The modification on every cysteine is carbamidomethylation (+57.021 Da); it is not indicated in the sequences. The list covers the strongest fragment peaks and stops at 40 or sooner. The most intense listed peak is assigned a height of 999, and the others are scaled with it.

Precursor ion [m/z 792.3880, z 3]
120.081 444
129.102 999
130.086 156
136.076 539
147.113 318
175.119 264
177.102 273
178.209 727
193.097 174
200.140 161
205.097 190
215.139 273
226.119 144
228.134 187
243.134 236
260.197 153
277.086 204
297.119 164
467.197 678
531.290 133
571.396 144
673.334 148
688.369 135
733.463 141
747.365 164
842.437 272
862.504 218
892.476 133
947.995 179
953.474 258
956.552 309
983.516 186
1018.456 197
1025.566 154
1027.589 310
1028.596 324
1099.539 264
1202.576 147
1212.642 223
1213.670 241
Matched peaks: no ion series assigned
Match: unidentified
Precursor neutral mass: 2374.142 Da

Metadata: The sample comes from Borreliella burgdorferi. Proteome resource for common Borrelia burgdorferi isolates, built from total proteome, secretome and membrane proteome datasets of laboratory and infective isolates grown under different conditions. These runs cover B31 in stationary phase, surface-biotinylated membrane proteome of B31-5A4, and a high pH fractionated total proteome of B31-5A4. Sample details: run type: fraction series; strain: B31-5A4; extract: total proteome, high pH reversed-phase fractionation; fraction: fraction 3.